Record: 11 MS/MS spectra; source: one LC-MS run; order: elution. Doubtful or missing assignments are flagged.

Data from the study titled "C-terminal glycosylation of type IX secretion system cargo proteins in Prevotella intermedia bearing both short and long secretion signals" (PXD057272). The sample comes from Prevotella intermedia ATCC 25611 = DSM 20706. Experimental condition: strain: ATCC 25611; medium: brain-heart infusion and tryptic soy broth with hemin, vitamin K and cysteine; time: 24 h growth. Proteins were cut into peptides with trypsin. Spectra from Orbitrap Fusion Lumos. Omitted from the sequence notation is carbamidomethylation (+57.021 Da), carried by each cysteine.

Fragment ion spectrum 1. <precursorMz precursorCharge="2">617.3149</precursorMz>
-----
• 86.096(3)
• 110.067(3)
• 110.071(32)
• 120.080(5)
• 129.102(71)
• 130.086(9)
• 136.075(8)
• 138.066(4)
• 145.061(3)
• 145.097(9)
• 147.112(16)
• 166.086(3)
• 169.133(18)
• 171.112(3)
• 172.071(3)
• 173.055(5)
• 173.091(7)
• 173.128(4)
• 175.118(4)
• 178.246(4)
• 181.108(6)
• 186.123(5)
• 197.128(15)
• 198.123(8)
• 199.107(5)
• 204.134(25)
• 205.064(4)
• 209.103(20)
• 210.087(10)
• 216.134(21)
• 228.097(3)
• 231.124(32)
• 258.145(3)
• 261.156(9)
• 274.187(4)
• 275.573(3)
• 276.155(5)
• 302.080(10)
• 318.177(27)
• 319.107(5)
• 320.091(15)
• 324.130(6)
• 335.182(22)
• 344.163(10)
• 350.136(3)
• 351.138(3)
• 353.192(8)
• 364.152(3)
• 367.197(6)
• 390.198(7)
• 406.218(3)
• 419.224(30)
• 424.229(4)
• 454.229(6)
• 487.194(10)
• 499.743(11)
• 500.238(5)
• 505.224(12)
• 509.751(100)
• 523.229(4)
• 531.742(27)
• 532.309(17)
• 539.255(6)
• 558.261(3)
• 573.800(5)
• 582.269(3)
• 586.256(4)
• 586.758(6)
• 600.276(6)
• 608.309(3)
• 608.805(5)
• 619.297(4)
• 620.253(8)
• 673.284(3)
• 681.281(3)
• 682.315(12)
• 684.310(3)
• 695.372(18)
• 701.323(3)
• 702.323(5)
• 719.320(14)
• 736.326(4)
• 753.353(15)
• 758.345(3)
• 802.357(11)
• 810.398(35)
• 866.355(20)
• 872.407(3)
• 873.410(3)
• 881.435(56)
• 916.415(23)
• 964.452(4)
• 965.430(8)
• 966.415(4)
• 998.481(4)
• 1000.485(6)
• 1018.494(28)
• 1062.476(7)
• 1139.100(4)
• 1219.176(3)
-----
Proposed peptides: unassigned
Observed mass: 1232.615 Da

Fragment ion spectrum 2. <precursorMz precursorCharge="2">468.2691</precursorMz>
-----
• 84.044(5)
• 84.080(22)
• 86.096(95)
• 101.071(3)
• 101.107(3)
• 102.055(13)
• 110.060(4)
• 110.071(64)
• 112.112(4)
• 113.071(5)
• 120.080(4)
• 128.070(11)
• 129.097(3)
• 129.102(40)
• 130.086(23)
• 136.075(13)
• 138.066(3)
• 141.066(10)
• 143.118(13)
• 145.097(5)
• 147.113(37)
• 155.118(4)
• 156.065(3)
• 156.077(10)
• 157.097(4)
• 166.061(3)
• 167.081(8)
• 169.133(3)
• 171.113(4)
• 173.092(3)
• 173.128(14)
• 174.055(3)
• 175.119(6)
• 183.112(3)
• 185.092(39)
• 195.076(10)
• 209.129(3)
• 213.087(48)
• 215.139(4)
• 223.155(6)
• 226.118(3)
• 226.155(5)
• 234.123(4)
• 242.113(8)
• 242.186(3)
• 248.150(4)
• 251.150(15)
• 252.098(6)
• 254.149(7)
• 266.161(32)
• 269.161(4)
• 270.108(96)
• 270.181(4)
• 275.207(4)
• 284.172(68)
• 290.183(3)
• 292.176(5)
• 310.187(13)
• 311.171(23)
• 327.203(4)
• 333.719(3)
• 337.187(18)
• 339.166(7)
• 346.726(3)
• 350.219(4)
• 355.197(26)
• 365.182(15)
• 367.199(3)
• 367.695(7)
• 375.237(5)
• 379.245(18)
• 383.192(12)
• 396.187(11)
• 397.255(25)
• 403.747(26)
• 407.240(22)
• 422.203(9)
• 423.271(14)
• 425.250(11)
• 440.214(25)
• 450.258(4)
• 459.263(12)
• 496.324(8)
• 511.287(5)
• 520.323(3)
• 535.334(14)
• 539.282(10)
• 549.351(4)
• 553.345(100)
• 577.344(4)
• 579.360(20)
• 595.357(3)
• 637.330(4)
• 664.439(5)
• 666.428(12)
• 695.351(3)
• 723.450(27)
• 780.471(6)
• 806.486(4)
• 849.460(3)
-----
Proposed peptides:
1. (+26.02)-EGGIGVIHK	likely
Observed mass: 934.524 Da
Fragment annotation: 84.044 (imm E-H2O), 84.080 (imm K-NH3), 86.096 (imm L/I), 101.107 (imm K), 102.055 (imm E), 110.071 (imm H), 128.070 (a1), 129.102 (y1-H2O), 130.086 (y1-NH3), 143.118 (internal GI-CO), 147.113 (y1), 156.065 (b1), 157.097 (internal GV), 171.113 (internal GI), 185.092 (a2), 195.076 (b2-H2O), 213.087 (b2), 223.155 (internal IH-CO), 242.113 (a3), 251.150 (internal IH), 252.098 (b3-H2O), 266.161 (y2-H2O), 270.108 (b3), 270.181 (internal IGV), 284.172 (y2), 327.203 (internal GIGV), 333.719 (y6++), 350.219 (internal VIH), 355.197 (a4), 365.182 (b4-H2O), 379.245 (y3-H2O), 383.192 (b4), 397.255 (y3), 407.240 (internal GVIH), 422.203 (b5-H2O), 440.214 (b5), 459.263 (precursor-H2O++), 496.324 (y4), 511.287 (a6), 539.282 (b6), 553.345 (y5), 666.428 (y6), 723.450 (y7), 780.471 (y8)

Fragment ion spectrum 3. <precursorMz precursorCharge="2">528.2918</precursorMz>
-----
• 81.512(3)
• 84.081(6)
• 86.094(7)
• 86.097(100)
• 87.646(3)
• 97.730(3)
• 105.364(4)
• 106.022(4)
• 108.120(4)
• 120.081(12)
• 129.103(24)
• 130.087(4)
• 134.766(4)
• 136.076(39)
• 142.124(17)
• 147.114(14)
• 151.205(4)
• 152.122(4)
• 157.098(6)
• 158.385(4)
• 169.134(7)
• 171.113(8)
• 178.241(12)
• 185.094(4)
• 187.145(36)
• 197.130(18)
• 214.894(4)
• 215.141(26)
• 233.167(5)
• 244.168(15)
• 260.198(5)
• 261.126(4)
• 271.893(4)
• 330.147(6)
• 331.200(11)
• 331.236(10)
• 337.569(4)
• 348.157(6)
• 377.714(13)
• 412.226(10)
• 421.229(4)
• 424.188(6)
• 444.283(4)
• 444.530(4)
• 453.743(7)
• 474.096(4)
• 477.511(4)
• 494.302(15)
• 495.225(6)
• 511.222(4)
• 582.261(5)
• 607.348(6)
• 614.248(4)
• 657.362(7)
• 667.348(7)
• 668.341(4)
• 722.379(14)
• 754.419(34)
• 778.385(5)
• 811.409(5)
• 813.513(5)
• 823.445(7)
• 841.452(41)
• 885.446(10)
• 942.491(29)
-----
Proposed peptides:
1. ITSPYYALK	confident
Observed mass: 1054.569 Da
Fragment annotation: 84.081 (imm K-NH3), 86.097 (imm L/I), 129.103 (y1-H2O), 130.087 (y1-NH3), 136.076 (imm Y), 147.114 (y1), 157.098 (internal SP-CO), 185.094 (internal SP), 187.145 (a2), 197.130 (b2-H2O), 215.141 (b2), 260.198 (y2), 261.126 (internal PY), 330.147 (internal SPY-H2O), 331.236 (y3), 348.157 (internal SPY), 377.714 (y6++), 412.226 (y7-H2O++), 421.229 (y7++), 424.188 (internal PYY), 494.302 (y4), 495.225 (internal PYYA), 511.222 (internal SPYY), 657.362 (y5), 754.419 (y6), 778.385 (b7-H2O), 823.445 (y7-H2O), 841.452 (y7), 942.491 (y8)

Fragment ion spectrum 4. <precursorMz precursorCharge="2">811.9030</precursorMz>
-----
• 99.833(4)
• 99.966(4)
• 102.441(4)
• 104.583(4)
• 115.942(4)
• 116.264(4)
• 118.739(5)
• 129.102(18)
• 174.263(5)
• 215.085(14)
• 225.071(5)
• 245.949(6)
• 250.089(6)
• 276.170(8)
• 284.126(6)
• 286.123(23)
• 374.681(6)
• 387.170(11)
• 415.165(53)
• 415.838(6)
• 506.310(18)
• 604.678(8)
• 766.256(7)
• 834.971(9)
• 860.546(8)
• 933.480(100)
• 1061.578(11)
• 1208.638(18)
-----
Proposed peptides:
1. (+26.02)-MGAEFKPTNDFALR	possible
Observed mass: 1621.791 Da
Fragment annotation: 215.085 (b2), 276.170 (internal FK), 286.123 (b3), 387.170 (a4), 415.165 (b4), 506.310 (y4), 933.480 (y8), 1061.578 (y9), 1208.638 (y10)

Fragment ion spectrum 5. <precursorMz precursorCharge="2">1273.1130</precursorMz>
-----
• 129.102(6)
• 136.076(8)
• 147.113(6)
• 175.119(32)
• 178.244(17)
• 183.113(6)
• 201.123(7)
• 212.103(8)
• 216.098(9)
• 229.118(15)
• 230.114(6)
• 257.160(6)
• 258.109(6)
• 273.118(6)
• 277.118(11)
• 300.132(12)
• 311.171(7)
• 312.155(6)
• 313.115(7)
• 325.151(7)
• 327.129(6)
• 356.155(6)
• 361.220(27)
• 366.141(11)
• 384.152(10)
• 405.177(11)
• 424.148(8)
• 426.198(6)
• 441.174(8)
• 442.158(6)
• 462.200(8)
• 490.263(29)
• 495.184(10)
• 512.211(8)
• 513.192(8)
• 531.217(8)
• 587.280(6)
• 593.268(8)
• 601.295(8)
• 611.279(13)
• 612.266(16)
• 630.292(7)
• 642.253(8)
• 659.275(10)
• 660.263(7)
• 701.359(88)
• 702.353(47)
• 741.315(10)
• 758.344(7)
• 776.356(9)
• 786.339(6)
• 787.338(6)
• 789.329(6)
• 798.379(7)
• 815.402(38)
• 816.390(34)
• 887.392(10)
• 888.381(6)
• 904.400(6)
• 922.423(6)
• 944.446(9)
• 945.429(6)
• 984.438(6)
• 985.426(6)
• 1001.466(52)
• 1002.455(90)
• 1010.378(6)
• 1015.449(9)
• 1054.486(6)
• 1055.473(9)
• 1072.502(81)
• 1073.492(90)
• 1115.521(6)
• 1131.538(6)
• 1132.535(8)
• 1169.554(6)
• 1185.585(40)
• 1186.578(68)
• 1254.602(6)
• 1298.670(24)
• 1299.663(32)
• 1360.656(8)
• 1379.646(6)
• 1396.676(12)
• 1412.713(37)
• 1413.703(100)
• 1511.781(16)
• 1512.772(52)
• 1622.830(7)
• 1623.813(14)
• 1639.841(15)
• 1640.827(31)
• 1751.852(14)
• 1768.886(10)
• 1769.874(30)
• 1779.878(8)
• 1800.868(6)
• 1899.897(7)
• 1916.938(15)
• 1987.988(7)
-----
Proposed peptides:
1. VETNGGAFEQVN(+0.98)LLAGENPNESVR	probable
2. VETNGGAFEQVNLLAGEN(+0.98)PNESVR	unlikely
Observed mass: 2544.211 Da
Fragment annotation (top candidate): 175.119 (y1), 201.123 (a2), 212.103 (internal NP), 216.098 (internal TN), 229.118 (b2), 230.114 (internal EQ-CO), 257.160 (y2-NH3), 258.109 (internal EQ), 273.118 (internal TNG), 277.118 (internal FE), 300.132 (internal NGGA), 312.155 (b3-H2O), 361.220 (y3), 405.177 (internal FEQ), 426.198 (b4-H2O), 490.263 (y4), 587.280 (y5-NH3), 611.279 (b7-H2O), 612.266 (b7-NH3), 701.359 (y6), 758.344 (b8-H2O), 776.356 (b8), 798.379 (y7-NH3), 815.402 (y7), 887.392 (b9-H2O), 888.381 (b9-NH3), 944.446 (y8), 984.438 (y9-NH3), 1001.466 (y9), 1015.449 (b10-H2O), 1054.486 (y10-H2O), 1055.473 (y10-NH3), 1072.502 (y10), 1132.535 (b11), 1185.585 (y11), 1298.670 (y12), 1299.663 (y12 M+1), 1360.656 (b13), 1396.676 (y13-NH3), 1413.703 (y13), 1512.772 (y14), 1622.830 (y15-H2O), 1623.813 (y15-NH3), 1640.827 (y15), 1751.852 (y16-H2O), 1769.874 (y16), 1899.897 (y17-NH3), 1916.938 (y17), 1987.988 (y18)

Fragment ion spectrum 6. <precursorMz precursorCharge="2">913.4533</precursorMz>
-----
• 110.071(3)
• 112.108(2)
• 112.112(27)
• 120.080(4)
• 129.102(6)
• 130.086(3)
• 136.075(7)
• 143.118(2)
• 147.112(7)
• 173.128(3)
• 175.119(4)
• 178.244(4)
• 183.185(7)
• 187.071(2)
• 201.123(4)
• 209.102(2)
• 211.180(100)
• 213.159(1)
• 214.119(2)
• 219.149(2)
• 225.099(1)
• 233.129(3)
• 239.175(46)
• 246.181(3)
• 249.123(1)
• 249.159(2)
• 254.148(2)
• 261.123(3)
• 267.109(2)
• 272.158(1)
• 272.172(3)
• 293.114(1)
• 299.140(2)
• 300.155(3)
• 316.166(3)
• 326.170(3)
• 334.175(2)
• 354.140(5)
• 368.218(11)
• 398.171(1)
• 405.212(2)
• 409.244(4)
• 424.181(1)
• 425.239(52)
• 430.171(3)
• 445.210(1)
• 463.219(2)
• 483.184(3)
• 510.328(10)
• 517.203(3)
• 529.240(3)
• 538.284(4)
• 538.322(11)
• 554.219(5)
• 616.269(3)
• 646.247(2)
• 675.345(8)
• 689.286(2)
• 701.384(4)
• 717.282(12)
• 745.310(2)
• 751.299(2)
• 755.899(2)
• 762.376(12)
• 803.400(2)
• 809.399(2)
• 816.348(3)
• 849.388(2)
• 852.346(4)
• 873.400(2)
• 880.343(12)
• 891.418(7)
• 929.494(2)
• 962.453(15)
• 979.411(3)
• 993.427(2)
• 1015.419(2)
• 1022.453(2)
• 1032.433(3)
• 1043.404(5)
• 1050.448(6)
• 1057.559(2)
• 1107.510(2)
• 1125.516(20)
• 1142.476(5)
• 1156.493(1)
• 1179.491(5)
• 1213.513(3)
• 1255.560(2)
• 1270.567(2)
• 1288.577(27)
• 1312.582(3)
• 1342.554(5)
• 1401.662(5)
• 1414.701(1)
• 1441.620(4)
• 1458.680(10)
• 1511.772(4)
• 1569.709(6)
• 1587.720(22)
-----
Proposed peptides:
1. (+26.02)-VIEGLYYAESHEYVK	probable
Observed mass: 1824.892 Da
Fragment annotation: 110.071 (imm H), 129.102 (y1-H2O), 130.086 (y1-NH3), 136.075 (imm Y), 147.112 (y1), 187.071 (internal EG), 211.180 (a2), 225.099 (internal SH), 239.175 (b2), 246.181 (y2), 267.109 (internal HE), 293.114 (internal EY), 300.155 (internal IEG), 334.175 (internal GLY), 354.140 (internal ESH), 368.218 (b3), 398.171 (internal YYA), 409.244 (y3), 425.239 (b4), 430.171 (internal HEY), 463.219 (internal EGLY), 483.184 (internal ESHE), 510.328 (a5), 517.203 (internal SHEY), 529.240 (internal HEYV), 538.284 (y4), 538.322 (b5), 675.345 (y5), 701.384 (b6), 762.376 (y6), 873.400 (y7-H2O), 891.418 (y7), 962.453 (y8), 1107.510 (y9-H2O), 1125.516 (y9), 1270.567 (y10-H2O), 1288.577 (y10), 1401.662 (y11), 1458.680 (y12), 1569.709 (y13-H2O), 1587.720 (y13)

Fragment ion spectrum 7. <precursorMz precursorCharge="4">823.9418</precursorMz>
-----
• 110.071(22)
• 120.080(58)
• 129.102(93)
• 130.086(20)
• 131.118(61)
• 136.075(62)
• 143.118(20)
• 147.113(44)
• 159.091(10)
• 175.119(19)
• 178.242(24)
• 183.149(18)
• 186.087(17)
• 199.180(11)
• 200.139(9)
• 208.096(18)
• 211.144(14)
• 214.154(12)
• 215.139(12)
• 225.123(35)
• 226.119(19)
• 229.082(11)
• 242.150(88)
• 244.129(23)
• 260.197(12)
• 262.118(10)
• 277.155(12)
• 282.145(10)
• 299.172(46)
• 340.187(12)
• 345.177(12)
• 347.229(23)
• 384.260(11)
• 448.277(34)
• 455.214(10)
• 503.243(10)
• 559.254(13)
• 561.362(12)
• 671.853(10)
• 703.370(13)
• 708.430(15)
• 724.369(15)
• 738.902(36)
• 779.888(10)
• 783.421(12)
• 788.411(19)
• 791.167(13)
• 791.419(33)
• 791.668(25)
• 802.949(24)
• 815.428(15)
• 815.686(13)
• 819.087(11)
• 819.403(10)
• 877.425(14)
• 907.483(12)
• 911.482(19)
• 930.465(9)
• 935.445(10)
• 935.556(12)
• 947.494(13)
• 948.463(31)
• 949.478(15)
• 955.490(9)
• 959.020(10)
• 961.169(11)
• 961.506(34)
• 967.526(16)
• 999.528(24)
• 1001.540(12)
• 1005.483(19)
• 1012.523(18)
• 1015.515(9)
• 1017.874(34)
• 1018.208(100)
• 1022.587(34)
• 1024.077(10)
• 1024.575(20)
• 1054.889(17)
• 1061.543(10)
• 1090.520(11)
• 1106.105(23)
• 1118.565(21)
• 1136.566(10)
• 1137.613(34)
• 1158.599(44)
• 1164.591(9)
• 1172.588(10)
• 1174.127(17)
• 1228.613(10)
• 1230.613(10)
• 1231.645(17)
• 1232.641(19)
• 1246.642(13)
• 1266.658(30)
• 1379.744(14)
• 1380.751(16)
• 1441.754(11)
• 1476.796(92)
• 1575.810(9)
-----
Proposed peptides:
1. IQGIYN(+0.98)QKHYIITDKPLEDSLNFLTSIK	likely
2. IQGIYNQ(+0.98)KHYIITDKPLEDSLNFLTSIK	unlikely
Observed mass: 3291.738 Da
Fragment annotation (top candidate): 110.071 (imm H), 120.080 (imm F), 129.102 (y1-H2O), 130.086 (y1-NH3), 136.075 (imm Y), 147.113 (y1), 183.149 (internal PL-CO), 186.087 (internal QG), 211.144 (internal PL), 214.154 (a2), 215.139 (internal IT), 225.123 (b2-NH3), 242.150 (b2), 244.129 (internal DK), 260.197 (y2), 262.118 (internal NF), 277.155 (internal IY), 282.145 (b3-NH3), 299.172 (b3), 340.187 (internal PLE), 345.177 (internal TDK), 347.229 (y3), 448.277 (y4), 455.214 (internal PLED), 561.362 (y5), 708.430 (y6), 738.902 (y13++), 802.949 (y14++), 935.556 (y8), 959.020 (y17-NH3++), 961.169 (y24+++), 961.506 (y24+++ M+1), 967.526 (y17++), 1017.874 (y26+++), 1018.208 (y26+++ M+1), 1022.587 (y9), 1024.077 (y18++), 1024.575 (y18++ M+1), 1137.613 (y10), 1174.127 (y20++), 1228.613 (b10-H2O), 1266.658 (y11), 1379.744 (y12), 1380.751 (y12 M+1), 1476.796 (y13)

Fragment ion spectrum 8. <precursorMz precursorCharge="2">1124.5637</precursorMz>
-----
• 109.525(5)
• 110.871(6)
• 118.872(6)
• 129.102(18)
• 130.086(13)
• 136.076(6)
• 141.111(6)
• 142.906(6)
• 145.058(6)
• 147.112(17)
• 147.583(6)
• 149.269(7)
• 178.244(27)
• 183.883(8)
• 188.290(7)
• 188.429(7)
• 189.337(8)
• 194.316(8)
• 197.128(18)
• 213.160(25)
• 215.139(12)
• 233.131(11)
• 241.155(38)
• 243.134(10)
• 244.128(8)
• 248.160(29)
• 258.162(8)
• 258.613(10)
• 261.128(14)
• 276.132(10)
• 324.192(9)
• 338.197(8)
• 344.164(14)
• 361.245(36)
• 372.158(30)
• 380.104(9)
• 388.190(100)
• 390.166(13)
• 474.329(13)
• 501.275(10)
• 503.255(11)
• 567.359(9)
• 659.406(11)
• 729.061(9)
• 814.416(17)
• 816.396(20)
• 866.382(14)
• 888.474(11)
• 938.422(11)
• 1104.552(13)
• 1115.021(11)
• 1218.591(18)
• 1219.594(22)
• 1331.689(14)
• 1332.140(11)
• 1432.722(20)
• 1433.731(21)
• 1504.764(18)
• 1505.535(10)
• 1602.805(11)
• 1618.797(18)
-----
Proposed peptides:
1. (+27.99)-TLM(+15.99)LQNATINSEDNNAILTK	possible
2. T(+27.99)LM(+15.99)LQNATINSEDNNAILTK	possible
Observed mass: 2247.113 Da
Fragment annotation (top candidate): 129.102 (y1-H2O), 130.086 (y1-NH3), 147.112 (y1), 215.139 (a2), 243.134 (b2), 248.160 (y2), 361.245 (y3), 372.158 (b3-H2O), 390.166 (b3), 474.329 (y4), 503.255 (b4), 659.406 (y6), 816.396 (b7), 888.474 (y8), 1104.552 (y10), 1218.591 (y11), 1219.594 (y11 M+1), 1331.689 (y12), 1432.722 (y13), 1433.731 (y13 M+1)

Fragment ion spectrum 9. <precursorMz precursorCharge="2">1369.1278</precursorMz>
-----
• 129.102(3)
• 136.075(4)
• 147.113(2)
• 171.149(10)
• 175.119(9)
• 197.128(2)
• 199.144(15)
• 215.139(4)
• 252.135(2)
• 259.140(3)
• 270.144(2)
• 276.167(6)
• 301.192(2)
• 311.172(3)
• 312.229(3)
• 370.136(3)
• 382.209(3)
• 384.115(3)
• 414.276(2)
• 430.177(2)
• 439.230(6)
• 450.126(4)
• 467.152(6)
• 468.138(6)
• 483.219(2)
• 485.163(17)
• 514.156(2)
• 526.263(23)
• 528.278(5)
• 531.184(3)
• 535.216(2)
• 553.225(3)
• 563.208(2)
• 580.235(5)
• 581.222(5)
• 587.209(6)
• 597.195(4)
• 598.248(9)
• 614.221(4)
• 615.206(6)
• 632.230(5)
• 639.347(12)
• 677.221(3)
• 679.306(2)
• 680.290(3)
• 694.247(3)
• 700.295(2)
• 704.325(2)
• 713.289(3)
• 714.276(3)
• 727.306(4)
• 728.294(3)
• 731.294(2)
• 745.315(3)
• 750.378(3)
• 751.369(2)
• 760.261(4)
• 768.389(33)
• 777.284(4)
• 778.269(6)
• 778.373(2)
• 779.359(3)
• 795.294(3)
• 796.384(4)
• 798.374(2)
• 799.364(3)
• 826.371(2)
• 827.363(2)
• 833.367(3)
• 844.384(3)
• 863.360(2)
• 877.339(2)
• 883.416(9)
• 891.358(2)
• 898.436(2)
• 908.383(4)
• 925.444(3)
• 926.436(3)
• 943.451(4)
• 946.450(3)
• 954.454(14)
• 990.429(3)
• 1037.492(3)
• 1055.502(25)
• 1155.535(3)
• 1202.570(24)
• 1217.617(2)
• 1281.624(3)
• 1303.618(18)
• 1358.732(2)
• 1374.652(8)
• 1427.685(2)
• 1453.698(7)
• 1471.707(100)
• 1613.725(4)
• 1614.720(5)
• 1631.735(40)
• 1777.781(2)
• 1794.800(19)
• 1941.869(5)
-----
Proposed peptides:
1. VVLTD(-18.01)GNDFYCPATFTADEISYTR	unlikely
2. VVLTDGND(-18.01)FYCPATFTADEISYTR	unlikely
3. VVLT(-18.01)DGNDFYCPATFTADEISYTR	unlikely
Observed mass: 2736.241 Da
Fragment annotation (top candidate): 136.075 (imm Y), 171.149 (a2), 175.119 (y1), 197.128 (internal LT-H2O), 199.144 (b2), 215.139 (internal LT), 252.135 (internal PAT-H2O), 259.140 (y2-NH3), 270.144 (internal PAT), 276.167 (y2), 312.229 (b3), 370.136 (internal TD(-18.01)GN), 384.115 (internal D(-18.01)GND), 430.177 (internal CPAT), 439.230 (y3), 526.263 (y4), 639.347 (y5), 750.378 (y6-H2O), 751.369 (y6-NH3), 768.389 (y6), 778.373 (b8-H2O), 779.359 (b8-NH3), 796.384 (b8), 883.416 (y7), 925.444 (b9-H2O), 943.451 (b9), 954.454 (y8), 1037.492 (y9-H2O), 1055.502 (y9), 1202.570 (y10), 1303.618 (y11), 1374.652 (y12), 1453.698 (y13-H2O), 1471.707 (y13), 1613.725 (y14-H2O), 1614.720 (y14-NH3), 1631.735 (y14), 1777.781 (y15-NH3), 1794.800 (y15), 1941.869 (y16)

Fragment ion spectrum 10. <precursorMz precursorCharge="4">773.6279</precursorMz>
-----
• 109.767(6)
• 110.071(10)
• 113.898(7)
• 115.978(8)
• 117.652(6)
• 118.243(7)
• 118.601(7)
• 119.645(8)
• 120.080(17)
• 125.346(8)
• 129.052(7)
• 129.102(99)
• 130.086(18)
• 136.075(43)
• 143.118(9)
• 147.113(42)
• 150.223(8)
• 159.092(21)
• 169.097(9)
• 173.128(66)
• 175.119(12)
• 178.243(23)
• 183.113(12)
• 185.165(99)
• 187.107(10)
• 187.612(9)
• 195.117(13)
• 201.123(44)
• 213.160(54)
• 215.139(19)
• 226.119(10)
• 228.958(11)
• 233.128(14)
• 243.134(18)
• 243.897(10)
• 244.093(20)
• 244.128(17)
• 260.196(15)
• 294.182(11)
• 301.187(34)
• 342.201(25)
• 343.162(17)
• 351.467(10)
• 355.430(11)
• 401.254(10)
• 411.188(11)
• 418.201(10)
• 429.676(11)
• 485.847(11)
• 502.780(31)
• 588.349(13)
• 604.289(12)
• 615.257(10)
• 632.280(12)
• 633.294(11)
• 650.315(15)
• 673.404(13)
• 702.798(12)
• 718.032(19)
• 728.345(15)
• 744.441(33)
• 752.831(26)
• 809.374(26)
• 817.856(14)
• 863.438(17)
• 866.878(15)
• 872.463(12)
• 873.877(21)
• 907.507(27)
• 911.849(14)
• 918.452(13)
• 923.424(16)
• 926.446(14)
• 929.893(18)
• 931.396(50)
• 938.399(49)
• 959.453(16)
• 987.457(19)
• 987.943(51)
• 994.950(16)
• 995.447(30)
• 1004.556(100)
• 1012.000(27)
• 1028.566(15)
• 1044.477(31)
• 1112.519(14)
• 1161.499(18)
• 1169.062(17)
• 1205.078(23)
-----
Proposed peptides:
1. VLEVNEALEDQPELINQDPYANWILK, carrying a calcium ion in place of two protons (+37.947 Da) at an undetermined site	possible
Observed mass: 3090.482 Da
Fragment annotation: 129.102 (y1-H2O), 130.086 (y1-NH3), 136.075 (imm Y), 147.113 (y1), 159.092 (imm W), 185.165 (a2), 213.160 (b2), 260.196 (y2), 342.201 (b3), 343.162 (internal EVN), 502.780 (y8++), 632.280 (internal PYANW), 673.404 (y5), 744.441 (y6), 907.507 (y7), 926.446 (y15++), 1004.556 (y8), 1112.519 (y18++), 1169.062 (y19++)

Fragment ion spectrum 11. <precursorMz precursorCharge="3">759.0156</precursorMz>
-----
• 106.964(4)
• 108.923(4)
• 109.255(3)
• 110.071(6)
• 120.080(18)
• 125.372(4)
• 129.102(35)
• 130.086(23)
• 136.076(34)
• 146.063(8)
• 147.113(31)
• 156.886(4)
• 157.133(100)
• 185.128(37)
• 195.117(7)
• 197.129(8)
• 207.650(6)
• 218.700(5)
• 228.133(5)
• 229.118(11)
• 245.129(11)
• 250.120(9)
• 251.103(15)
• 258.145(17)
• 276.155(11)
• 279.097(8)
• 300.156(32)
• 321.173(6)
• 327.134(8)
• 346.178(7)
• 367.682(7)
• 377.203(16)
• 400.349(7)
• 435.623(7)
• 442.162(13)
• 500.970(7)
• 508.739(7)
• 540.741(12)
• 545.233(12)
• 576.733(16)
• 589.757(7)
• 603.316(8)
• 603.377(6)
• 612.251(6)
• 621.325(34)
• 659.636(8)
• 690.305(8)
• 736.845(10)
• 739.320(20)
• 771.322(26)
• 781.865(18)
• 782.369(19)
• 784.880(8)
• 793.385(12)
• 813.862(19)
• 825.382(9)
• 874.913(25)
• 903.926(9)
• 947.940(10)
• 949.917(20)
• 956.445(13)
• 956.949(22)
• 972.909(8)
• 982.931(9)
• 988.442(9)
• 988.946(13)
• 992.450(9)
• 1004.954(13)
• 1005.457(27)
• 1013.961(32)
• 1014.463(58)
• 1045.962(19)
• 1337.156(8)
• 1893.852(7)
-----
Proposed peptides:
1. ALDYYLLM(+15.99)DAFGNIPFTEK with a calcium ion in place of two protons (+37.947 Da); the site is not settled	possible
Observed mass: 2274.025 Da
Fragment annotation: 120.080 (imm F), 129.102 (y1-H2O), 130.086 (y1-NH3), 136.076 (imm Y), 147.113 (y1), 157.133 (a2), 185.128 (b2), 258.145 (y2-H2O), 276.155 (y2), 300.156 (b3), 346.178 (internal PFT), 377.203 (y3), 442.162 (internal DYY), 603.316 (y5-H2O), 621.325 (y5), 793.385 (y14-CH4SO++), 825.382 (y14++), 956.445 (y16-CH4SO++), 956.949 (y16-CH4SO++ M+1), 988.442 (y16++), 988.946 (y16++ M+1), 1013.961 (y17-CH4SO++), 1014.463 (y17-CH4SO++ M+1), 1045.962 (y17++)